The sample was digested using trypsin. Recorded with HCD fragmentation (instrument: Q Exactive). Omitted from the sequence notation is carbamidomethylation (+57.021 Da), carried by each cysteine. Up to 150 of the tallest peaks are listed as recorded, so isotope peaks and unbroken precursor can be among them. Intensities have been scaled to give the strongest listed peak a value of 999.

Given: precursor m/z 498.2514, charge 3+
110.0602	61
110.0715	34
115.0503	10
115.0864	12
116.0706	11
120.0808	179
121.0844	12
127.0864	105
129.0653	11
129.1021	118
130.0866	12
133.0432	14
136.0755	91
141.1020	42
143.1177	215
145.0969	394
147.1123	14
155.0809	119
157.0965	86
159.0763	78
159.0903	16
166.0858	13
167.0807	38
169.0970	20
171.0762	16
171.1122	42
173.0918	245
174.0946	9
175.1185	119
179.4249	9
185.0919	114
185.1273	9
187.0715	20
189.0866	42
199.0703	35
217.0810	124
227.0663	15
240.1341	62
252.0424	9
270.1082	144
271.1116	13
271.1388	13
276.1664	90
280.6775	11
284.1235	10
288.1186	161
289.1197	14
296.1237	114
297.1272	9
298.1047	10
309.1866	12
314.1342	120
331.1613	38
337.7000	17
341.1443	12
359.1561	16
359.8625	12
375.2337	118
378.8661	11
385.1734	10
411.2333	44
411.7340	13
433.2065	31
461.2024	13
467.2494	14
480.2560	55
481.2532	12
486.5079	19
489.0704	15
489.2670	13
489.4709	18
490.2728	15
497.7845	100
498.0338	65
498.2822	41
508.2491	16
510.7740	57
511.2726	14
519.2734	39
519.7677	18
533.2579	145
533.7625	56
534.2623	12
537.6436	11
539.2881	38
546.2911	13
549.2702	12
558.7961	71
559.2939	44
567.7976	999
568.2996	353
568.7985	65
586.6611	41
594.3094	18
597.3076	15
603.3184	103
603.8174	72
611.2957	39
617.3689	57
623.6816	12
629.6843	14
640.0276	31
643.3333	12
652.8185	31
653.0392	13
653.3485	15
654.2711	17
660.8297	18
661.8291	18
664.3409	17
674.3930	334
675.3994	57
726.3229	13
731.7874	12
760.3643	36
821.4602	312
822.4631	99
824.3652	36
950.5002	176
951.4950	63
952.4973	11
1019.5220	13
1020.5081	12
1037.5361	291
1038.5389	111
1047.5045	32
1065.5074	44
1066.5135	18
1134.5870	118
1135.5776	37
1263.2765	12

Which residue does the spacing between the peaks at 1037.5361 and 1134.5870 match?
The gap amounts to 97.0509; the matching residue is proline (P) at residue mass 97.0528.

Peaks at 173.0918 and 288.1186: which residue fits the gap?
The spacing of 115.0268 matches aspartate (D), whose residue mass is 115.0269.

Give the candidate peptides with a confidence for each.
ATDAPSEFGK(+114.04)VTR
Assignment confidence: 99%

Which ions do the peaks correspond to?
120.0808 [immonium F] | 121.0844 [immonium F isotope] | 141.1020 [int(AP-CO)] | 145.0969 [a2] | 155.0809 [b2-H2O] | 157.0965 [int(PS-CO)] | 159.0763 [int(DA-CO)] | 167.0807 [int(PS-H2O)] | 169.0970 [int(AP)] | 173.0918 [b2] | 174.0946 [b2 isotope] | 175.1185 [y1] | 185.0919 [int(PS)] | 187.0715 [int(DA)] | 189.0866 [int(TD-CO)] | 199.0703 [int(TD-H2O)] | 217.0810 [int(TD)] | 270.1082 [b3-H2O] | 271.1116 [b3-H2O isotope] | 276.1664 [y2] | 284.1235 [int(DAP)] | 288.1186 [b3] | 289.1197 [b3 isotope] | 296.1237 [int(PSE-H2O)] | 297.1272 [int(PSE-H2O) isotope] | 309.1866 [y4++] | 314.1342 [int(PSE)] | 331.1613 [a4] | 337.7000 [y5++] | 341.1443 [b4-H2O] | 359.1561 [b4] | 375.2337 [y3] | 385.1734 [int(TDAP)] | 411.2333 [y6++] | 411.7340 [y6++ isotope] | 461.2024 [int(PSEF)] | 519.2734 [y8++] | 558.7961 [y9-H2O++] | 559.2939 [y9-H2O++ isotope] | 567.7976 [y9++] | 568.2996 [y9++ isotope] | 568.7985 [y9++ 2nd isotope] | 594.3094 [y10-H2O++] | 603.3184 [y10++] | 603.8174 [y10++ isotope] | 617.3689 [y4] | 654.2711 [b7-H2O] | 660.8297 [y11++] | 674.3930 [y5] | 675.3994 [y5 isotope] | 760.3643 [int(PSEFGK(+114.04))] | 821.4602 [y6] | 822.4631 [y6 isotope] | 950.5002 [y7] | 951.4950 [y7 isotope] | 952.4973 [y7 2nd isotope] | 1019.5220 [y8-H2O] | 1020.5081 [y8-NH3] | 1037.5361 [y8] | 1038.5389 [y8 isotope] | 1134.5870 [y9]